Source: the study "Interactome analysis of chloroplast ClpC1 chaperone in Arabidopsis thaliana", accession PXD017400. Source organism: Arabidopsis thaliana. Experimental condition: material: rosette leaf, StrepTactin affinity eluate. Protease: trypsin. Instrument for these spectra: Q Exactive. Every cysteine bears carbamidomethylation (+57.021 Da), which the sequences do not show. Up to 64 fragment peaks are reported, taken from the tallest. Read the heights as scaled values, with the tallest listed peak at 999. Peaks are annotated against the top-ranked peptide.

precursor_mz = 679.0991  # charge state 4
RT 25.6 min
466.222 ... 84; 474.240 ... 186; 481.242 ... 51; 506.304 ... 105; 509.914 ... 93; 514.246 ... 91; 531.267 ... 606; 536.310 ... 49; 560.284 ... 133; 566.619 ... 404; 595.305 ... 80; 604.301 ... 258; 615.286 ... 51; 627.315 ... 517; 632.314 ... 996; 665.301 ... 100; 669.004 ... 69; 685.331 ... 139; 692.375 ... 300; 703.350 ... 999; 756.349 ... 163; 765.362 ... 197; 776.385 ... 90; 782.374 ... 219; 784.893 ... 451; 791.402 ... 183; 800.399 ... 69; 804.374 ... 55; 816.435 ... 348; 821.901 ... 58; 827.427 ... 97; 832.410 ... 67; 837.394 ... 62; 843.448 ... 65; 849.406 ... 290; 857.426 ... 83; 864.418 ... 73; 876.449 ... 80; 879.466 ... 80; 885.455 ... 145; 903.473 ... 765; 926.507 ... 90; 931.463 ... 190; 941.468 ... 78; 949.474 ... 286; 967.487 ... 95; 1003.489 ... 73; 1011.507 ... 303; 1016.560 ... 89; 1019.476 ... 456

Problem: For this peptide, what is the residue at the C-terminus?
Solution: That is arginine (R).

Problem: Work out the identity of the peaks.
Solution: y5 at 474.240, y6 at 531.267, y7 at 632.314, y8 at 703.350, y9 at 816.435, y10 at 903.473, y11 at 1016.560, y17(2+) at 791.402, y21(2+) at 1011.507, y24(3+) at 782.374, b5 at 506.304, b7 at 692.375, b10 at 1019.476, b12(2+) at 595.305, b16(2+) at 784.893, b17(2+) at 849.406, b17(3+) at 566.619, b18(3+) at 604.301, b19(2+) at 949.474, y6-NH3 at 514.246, y7-NH3 at 615.286, y8-H2O at 685.331, y10-H2O at 885.455, b16-NH3(2+) at 776.385

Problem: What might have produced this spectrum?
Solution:
1) AVVVHADPDDLGKGGHELSLATGNAGGR: high, 99%

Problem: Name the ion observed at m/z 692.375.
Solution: The signal at m/z 692.375 is annotated b7: the first 7 residues (AVVVHAD), charge 1+.